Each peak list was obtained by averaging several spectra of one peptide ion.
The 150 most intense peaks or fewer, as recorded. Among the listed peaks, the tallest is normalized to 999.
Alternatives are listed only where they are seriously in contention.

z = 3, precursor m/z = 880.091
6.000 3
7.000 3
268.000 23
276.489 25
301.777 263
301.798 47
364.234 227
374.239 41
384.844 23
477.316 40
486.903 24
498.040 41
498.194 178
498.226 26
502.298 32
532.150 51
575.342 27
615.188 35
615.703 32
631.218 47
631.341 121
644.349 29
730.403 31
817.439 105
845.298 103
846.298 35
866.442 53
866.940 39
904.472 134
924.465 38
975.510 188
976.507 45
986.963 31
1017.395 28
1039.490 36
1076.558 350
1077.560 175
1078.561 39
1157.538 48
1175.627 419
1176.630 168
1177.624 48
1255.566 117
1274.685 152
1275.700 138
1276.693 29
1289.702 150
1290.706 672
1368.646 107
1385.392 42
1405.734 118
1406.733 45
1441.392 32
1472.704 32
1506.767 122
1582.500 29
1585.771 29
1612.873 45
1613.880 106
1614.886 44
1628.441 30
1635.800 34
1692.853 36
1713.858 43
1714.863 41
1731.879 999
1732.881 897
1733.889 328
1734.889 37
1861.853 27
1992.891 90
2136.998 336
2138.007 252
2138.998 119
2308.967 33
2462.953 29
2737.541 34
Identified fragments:
374.24  y3
502.30  y4
631.34  y5
730.40  y6
817.44  y7
904.47  y8
975.51  y9
1076.56  y10
1175.63  y11
1274.69  y12
1405.73  y13
1692.85  y16
976.51  y9 iso1
1077.56  y10 iso1
1078.56  y10 iso2
1176.63  y11 iso1
1177.62  y11 iso2
1275.70  y12 iso1
1276.69  y12 iso2
1406.73  y13 iso1
Best candidate: M(+15.99)AVLAVDDDGETMVVTASSVEQNLK
Probability: 0.99
Monoisotopic mass: 2637.2513 Da | Share of listed intensity explained: 27% | Backbone bonds with an ion: 12 of 24 | Order not fixed by the main ion series: M1-D9, G10-T12, N23-K25

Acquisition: Sample organism: Escherichia coli. MS2 fragmentation method: HCD.